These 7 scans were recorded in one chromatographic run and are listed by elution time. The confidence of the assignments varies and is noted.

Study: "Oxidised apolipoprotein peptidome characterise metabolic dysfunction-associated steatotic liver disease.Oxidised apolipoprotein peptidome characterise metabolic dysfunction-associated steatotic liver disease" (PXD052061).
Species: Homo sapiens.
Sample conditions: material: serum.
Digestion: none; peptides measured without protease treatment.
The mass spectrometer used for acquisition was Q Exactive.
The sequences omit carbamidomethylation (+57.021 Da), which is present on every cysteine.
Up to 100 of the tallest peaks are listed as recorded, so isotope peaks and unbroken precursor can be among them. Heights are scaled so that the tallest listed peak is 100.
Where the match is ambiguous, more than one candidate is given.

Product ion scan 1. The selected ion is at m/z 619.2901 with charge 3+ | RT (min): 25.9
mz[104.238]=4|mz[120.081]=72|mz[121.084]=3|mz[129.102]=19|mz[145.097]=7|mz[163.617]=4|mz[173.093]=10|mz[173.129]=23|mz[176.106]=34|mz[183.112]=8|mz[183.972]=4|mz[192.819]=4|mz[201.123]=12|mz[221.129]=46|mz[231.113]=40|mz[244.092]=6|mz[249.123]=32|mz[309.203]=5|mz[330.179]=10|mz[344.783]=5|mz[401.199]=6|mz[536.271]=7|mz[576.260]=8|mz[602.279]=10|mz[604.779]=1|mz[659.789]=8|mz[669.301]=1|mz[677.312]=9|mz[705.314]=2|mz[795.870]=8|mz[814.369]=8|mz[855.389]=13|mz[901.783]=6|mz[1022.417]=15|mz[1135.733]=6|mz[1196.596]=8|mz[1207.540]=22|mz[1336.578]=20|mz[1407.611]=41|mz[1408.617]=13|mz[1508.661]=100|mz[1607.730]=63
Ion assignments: 120.08 immonium F, 121.08 immonium F isotope, 145.10 int(TA-CO), 173.09 int(TA), 173.13 int(TV-CO), 183.11 int(TV-H2O), 201.12 int(TV), 221.13 a(2), 231.11 b(2)-H2O, 249.12 b(2), 330.18 b(3)-H2O, 659.79 y(11)-H2O++, 1336.58 y(11), 1407.61 y(12), 1408.62 y(12) isotope, 1508.66 y(13), 1607.73 y(14)
Top hit: FTVTAWDSQTAEKWDA (0.90)
Mass error: +3.2 ppm
Bond coverage: 4 of 15
From protein: Cadherin-4 (CDH4, P55283)
Position in protein: 100-115

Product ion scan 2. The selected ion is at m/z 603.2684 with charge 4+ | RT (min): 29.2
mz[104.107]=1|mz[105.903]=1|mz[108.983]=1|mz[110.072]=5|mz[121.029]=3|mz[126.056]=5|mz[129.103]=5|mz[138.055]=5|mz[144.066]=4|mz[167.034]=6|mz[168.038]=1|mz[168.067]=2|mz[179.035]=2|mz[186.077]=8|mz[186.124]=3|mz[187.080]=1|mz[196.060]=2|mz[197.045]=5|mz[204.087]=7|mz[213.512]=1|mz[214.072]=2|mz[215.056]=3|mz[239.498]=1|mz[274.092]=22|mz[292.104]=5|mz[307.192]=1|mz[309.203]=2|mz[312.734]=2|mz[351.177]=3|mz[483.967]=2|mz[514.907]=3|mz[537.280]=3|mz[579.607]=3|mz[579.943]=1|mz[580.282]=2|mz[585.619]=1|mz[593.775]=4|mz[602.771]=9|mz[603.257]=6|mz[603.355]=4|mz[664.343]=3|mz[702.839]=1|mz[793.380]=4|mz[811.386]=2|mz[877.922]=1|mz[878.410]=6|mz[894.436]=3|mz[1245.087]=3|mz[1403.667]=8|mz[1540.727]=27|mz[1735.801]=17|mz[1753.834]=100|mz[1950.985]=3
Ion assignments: none made
Top hit: no reliable match

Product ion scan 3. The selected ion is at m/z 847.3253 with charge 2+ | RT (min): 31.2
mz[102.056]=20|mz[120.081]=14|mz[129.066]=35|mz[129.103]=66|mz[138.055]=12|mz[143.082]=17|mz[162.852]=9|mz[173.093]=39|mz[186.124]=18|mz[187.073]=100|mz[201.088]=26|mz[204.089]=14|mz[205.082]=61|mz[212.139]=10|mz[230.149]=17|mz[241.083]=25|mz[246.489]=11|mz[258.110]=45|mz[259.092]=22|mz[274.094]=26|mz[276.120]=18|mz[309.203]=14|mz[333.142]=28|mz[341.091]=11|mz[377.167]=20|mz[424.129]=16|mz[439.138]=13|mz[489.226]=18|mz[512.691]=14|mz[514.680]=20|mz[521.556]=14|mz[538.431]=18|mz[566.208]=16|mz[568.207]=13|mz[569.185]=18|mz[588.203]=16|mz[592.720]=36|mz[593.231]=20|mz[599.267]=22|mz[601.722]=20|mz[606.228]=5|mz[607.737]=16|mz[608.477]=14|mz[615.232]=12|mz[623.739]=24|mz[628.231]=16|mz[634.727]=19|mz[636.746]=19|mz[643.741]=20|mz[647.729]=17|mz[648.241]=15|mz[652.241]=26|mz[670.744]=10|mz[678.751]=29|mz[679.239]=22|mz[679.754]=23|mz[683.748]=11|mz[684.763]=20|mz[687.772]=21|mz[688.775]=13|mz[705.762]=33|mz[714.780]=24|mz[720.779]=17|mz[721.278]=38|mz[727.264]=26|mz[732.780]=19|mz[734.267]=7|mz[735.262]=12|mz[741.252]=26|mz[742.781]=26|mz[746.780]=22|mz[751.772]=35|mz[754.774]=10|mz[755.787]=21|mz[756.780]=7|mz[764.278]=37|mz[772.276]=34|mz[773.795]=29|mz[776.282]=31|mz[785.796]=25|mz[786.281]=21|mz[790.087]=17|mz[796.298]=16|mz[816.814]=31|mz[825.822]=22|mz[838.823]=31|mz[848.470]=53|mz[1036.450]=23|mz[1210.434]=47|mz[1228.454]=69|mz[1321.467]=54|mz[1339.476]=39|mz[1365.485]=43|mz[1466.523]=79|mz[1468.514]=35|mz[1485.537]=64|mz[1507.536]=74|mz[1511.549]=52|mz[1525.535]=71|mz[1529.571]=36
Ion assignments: none made
Top hit: unassigned

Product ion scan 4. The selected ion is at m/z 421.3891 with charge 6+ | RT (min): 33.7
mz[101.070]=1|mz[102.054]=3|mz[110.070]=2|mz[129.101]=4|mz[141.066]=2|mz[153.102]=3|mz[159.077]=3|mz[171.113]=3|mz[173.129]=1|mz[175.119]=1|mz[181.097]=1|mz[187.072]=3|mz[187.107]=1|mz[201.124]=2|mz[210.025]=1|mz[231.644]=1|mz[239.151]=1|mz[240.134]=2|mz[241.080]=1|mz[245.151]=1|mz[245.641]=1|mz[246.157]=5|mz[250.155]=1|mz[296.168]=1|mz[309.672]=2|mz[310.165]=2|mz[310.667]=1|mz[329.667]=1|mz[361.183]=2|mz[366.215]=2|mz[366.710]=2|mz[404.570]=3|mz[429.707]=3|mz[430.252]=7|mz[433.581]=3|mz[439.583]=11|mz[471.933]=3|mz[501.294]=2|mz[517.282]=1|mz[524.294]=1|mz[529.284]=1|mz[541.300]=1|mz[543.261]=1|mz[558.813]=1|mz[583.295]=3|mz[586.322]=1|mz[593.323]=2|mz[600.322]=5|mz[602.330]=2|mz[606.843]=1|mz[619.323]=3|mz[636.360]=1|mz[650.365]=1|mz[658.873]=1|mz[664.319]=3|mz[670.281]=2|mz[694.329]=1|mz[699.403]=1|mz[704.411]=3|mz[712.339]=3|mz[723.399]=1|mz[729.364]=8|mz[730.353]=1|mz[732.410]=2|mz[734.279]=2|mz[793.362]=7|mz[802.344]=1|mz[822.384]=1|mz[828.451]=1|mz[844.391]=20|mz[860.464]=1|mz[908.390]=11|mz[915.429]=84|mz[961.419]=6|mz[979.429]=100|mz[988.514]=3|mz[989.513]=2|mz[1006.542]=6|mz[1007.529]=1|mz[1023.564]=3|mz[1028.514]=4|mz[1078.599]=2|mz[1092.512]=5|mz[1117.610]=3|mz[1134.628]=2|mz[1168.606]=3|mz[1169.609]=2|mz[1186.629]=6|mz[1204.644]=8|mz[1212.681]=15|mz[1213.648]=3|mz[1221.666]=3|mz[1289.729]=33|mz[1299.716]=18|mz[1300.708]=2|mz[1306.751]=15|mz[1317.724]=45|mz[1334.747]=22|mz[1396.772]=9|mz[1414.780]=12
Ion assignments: 101.07 a(1), 102.05 immonium E, 110.07 immonium H, 159.08 int(GE-CO), 171.11 int(LG), 173.13 int(LS-CO), 181.10 y(3)++, 187.07 int(GE), 201.12 int(LS), 239.15 b(2)-H2O, 240.13 b(2)-NH3, 245.15 b(4)-H2O++, 245.64 b(4)-NH3++, 246.16 y(2), 309.67 b(5)-H2O++, 310.17 b(5)-NH3++, 310.67 b(5)-NH3++ isotope, 361.18 y(3), 366.22 b(6)-H2O++, 366.71 b(6)-NH3++, 517.28 y(4), 558.81 b(9)-H2O++, 600.32 y(5)-CH4SO, 619.32 b(5)-NH3, 658.87 b(11)-H2O++, 664.32 y(5), 729.36 y(6)-CH4SO, 732.41 b(6)-NH3, 793.36 y(6), 860.46 b(7)-NH3, 915.43 y(8)-CH4SO, 961.42 y(8)-H2O, 979.43 y(8), 988.51 b(8)-H2O, 989.51 b(8)-H2O isotope, 1006.54 b(8), 1028.51 y(9)-CH4SO, 1092.51 y(9), 1117.61 b(9)-NH3, 1134.63 b(9), 1306.75 a(11), 1317.72 b(11)-NH3, 1334.75 b(11), 1414.78 b(12)-NH3
Top hit: QKLHELQEKLSPLGEEM[+15.9949]RDRA (0.90)
Mass error: -0.1 ppm
Bond coverage: 10 of 20
From protein: Apolipoprotein A-I (APOA1, P02647)
Position in protein: 156-176

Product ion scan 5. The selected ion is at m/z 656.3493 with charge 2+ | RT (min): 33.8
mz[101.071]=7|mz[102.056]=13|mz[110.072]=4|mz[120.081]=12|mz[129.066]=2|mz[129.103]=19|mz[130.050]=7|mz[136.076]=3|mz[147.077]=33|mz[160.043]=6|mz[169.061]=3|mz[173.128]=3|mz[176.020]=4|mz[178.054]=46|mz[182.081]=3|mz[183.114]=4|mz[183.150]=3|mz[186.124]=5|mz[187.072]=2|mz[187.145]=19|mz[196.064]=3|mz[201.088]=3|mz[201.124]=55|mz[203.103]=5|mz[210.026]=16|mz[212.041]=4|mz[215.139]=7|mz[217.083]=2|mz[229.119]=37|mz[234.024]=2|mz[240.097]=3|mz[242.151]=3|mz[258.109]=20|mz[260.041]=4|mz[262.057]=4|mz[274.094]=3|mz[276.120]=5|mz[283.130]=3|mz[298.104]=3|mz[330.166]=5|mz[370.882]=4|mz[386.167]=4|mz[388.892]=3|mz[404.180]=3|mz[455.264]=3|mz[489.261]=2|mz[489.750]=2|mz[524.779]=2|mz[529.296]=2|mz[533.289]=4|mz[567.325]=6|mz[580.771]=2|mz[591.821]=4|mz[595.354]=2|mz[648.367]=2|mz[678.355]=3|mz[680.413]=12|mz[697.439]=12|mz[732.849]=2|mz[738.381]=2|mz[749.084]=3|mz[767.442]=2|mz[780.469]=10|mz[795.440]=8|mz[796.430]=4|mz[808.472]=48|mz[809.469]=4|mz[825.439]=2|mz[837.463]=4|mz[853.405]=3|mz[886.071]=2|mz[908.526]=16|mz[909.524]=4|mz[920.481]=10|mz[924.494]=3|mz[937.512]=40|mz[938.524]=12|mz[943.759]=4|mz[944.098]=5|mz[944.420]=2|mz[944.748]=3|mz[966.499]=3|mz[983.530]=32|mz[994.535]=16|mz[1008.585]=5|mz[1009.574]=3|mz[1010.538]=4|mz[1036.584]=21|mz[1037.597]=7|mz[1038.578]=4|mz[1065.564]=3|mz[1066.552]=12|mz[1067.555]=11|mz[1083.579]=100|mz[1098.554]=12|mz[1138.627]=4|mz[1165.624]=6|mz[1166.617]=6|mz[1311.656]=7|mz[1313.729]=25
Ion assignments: 101.07 immonium Q, 102.06 immonium E, 129.07 y(2)-H2O, 147.08 y(2), 201.12 a(2), 229.12 b(2), 258.11 y(3)-H2O, 276.12 y(3), 386.17 y(4)-H2O, 404.18 y(4), 533.29 y(10)-H2O++, 567.33 int(PLRAE), 595.35 b(5), 680.41 int(PLRAEL), 767.44 a(7), 795.44 b(7), 908.53 b(8), 909.52 b(8) isotope, 1008.59 a(9), 1036.58 b(9), 1065.56 y(10)-H2O, 1066.55 y(10)-NH3, 1067.56 y(10)-NH3 isotope, 1083.58 y(10), 1165.62 b(10)
Top hit: VEPLRAELQEGA (0.95)
Mass error: +0.8 ppm
Bond coverage: 6 of 11
From protein: Apolipoprotein A-I (APOA1, P02647)
Position in protein: 143-154

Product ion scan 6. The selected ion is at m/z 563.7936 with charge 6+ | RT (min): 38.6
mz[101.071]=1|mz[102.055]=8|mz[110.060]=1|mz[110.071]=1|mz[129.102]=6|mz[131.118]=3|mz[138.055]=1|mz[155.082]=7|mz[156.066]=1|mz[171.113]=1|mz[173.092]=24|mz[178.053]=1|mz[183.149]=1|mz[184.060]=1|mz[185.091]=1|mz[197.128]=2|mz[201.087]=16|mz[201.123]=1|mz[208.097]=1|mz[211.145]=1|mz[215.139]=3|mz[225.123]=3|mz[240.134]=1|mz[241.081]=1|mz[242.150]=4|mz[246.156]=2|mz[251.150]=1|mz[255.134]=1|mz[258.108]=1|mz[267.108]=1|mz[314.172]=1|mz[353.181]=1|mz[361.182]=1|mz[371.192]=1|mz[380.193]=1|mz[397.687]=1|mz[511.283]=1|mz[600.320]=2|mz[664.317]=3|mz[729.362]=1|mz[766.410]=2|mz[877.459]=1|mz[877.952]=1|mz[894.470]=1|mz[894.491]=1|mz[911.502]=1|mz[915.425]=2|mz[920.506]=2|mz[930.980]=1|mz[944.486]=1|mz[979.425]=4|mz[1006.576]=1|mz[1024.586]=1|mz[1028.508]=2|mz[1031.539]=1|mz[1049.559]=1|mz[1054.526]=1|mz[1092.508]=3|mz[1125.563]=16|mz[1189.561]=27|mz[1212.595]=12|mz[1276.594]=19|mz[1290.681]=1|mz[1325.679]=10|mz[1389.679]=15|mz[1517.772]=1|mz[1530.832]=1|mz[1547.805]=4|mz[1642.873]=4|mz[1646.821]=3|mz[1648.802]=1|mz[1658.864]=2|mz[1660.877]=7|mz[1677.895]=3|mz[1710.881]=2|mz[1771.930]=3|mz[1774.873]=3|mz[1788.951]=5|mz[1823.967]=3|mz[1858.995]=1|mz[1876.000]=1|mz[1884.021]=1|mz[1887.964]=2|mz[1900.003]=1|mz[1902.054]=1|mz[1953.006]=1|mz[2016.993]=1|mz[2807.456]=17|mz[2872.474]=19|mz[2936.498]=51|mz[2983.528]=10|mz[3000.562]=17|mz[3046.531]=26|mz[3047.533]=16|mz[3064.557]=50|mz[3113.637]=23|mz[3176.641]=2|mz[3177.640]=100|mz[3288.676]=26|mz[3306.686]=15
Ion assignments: none made
Top hit: none found

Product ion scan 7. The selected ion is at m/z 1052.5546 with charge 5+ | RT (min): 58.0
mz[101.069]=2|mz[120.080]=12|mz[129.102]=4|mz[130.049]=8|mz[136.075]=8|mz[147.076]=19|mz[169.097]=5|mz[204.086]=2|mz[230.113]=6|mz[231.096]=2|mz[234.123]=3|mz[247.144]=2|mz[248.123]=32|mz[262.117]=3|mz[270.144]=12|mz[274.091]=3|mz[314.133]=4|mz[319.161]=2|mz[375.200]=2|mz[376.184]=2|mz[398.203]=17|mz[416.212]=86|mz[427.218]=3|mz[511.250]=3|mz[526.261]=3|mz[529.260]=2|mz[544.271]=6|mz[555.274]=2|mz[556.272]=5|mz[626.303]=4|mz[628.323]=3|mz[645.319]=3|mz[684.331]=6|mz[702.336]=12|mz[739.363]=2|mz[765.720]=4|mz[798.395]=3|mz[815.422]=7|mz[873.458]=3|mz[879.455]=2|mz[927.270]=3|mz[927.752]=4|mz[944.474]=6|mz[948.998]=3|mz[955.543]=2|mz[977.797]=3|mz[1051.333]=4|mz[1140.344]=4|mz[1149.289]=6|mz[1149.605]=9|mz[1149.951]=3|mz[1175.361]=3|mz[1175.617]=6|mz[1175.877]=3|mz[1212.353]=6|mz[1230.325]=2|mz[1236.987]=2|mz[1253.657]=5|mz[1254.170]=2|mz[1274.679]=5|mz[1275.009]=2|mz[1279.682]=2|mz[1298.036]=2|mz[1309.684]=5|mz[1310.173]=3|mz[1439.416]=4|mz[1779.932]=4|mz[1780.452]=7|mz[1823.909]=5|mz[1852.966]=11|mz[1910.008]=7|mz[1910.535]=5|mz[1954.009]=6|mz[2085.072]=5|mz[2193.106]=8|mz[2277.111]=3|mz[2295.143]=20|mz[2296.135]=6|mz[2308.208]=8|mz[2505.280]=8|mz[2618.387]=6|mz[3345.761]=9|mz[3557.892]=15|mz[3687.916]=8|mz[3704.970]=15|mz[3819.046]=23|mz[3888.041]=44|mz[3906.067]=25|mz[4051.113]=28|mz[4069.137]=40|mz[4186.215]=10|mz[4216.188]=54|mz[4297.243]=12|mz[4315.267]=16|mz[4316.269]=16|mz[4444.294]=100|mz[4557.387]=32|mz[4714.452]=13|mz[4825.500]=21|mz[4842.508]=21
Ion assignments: none made
Top hit: no reliable match